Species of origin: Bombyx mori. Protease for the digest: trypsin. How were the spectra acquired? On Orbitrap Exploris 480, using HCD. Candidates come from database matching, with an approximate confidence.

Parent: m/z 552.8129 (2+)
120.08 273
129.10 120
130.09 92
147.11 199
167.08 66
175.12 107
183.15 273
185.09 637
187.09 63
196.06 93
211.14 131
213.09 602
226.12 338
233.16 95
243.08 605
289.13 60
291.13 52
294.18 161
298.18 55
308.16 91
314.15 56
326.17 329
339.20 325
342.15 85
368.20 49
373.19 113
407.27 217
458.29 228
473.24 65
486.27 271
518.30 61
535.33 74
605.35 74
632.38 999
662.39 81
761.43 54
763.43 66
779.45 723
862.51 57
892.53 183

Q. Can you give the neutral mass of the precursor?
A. Using (m/z − 1.00728) × 2, the mass is 1103.611 Da.

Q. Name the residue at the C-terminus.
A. K, lysine.

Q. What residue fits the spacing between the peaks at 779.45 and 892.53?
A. The step is 113.08; leucine or isoleucine (L/I) has residue mass 113.08 and matches it.

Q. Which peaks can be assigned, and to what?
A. 147.11 (y1), 294.18 (y2), 407.27 (y3), 535.33 (y4), 632.38 (y5), 779.45 (y6), 892.53 (y7), 213.09 (b2), 326.17 (b3), 473.24 (b4), 129.10 (y1-H2O), 130.09 (y1-NH3), 518.30 (y4-NH3), 308.16 (b3-H2O), 185.09 (a2), 298.18 (a3), 183.15 (PI-CO internal), 211.14 (PI internal), 226.12 (PQ internal), 339.20 (PQL internal), 373.19 (FPQ internal), 486.27 (IFPQ internal), 120.08 (imm(F))

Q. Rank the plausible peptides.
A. DPIFPQLFK
Confidence: 90%